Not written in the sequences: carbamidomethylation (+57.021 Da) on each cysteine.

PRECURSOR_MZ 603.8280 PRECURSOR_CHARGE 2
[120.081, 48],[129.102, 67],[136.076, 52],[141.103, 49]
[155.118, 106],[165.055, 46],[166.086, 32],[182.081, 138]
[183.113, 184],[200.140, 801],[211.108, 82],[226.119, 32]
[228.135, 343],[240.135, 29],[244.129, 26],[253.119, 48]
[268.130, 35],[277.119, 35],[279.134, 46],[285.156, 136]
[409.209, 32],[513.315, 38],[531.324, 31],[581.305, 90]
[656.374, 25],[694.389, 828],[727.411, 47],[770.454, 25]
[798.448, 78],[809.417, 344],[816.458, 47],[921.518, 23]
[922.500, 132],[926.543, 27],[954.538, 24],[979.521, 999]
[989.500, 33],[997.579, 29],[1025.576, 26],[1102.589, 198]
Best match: NLGLDIRTAAY (confidence 99%)
Formula: C53H87N15O17
Calculated mass: 1205.6404 Da
Explained intensity: 77%
Bond coverage: 7 of 10
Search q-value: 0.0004
Protein: Glutamate dehydrogenase (gdh-1, Q23621)
Measured neutral mass: 1205.641 Da
Order taken from the database: N1-L2, R7-A9
Assigned peaks: 136.076 imm Y | 182.081 y(1) | 200.140 a(2) | 211.108 b(2)-NH3 | 226.119 int. TAA-H2O | 228.135 b(2) | 244.129 int. TAA | 253.119 y(2) | 268.130 b(3)-NH3 | 285.156 b(3) | 581.305 y(5) | 694.389 y(6) | 809.417 y(7) | 922.500 y(8) | 926.543 a(9) | 954.538 b(9) | 979.521 y(9) | 997.579 a(10) | 1025.576 b(10)

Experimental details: The biological source of the sample is Caenorhabditis elegans. The sample: strain: syp-4::ha(ie29); gfp::cosa-1(meIs8); genotype: HA-tagged SYP-4, GFP-tagged COSA-1; material: meiotic nuclei from germline; time: young adult (48 hours after L1); medium: peptone-enriched nematode growth medium with E. coli OP50; treatment: bait: anti-HA antibody (SYP-4::HA); extract: anti-HA immunoprecipitation, in-gel digestion. The digest was prepared with chymotrypsin.